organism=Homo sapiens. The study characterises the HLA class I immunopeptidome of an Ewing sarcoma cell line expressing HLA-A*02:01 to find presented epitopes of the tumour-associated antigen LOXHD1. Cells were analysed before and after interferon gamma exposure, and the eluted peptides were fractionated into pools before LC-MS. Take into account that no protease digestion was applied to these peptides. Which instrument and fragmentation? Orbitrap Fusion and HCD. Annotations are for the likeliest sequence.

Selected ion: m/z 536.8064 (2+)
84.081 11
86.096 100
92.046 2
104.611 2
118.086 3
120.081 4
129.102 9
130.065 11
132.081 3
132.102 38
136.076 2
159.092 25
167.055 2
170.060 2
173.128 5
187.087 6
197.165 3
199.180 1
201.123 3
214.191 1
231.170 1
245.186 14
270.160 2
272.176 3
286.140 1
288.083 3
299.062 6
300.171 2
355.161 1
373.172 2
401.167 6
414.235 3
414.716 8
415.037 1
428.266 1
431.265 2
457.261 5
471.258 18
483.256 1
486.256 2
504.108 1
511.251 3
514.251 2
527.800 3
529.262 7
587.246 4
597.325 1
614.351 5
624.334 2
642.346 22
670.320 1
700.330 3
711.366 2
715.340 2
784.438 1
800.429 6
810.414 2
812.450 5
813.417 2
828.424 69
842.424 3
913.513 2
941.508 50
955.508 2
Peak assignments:
132.10 → y1
245.19 → y2
431.27 → y3
414.24 → b4
529.26 → b5
642.35 → b6
828.42 → b7
414.72 → b7++
941.51 → b8
471.26 → b8++
813.42 → y7-H2O
511.25 → b5-H2O
624.33 → b6-H2O
810.41 → b7-H2O
214.19 → a2
614.35 → a6
800.43 → a7
913.51 → a8
527.80 → precursor-H2O++
272.18 → int IW-CO
286.14 → int LGD
288.08 → int GDD
300.17 → int IW
401.17 → int LGDD
84.08 → K-NH3 immonium
86.10 → L/I immonium
159.09 → W immonium
Candidate: KLGDDIWII
Confidence in the match: almost certain
Modifications: none
Formula: C51H81N11O14
Monoisotopic mass: 1071.5964 Da
Mass error: +1.7 ppm
Matched intensity: 79%
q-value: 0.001
Protein match: ER membrane protein complex subunit 2 (EMC2, Q15006)
Residues the ladder does not order: K1-D4